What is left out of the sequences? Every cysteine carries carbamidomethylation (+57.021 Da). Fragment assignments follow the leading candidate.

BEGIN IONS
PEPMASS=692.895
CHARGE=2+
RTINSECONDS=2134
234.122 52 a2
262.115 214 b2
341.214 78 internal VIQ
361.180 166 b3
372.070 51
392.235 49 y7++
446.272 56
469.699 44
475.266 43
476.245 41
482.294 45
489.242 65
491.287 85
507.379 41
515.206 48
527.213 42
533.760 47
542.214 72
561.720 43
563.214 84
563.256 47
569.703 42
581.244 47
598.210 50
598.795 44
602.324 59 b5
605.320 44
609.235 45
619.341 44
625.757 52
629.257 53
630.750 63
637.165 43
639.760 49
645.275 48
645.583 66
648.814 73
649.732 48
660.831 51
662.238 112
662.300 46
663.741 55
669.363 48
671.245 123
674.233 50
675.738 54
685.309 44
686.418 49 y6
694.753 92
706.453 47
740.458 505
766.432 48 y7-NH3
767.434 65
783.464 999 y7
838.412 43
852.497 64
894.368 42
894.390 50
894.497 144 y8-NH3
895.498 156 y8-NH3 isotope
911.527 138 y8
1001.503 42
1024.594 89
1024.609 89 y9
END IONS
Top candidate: FNVIQPGPIK[Carbamyl]TK
Confidence in the match: long shot
Precursor neutral mass: 1383.775 Da

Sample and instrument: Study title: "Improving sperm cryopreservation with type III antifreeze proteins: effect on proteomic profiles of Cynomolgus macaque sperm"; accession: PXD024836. Recorded for this sample: organism: Macaca fascicularis; material: sperm. Digestion: trypsin. Measured on timsTOF Pro.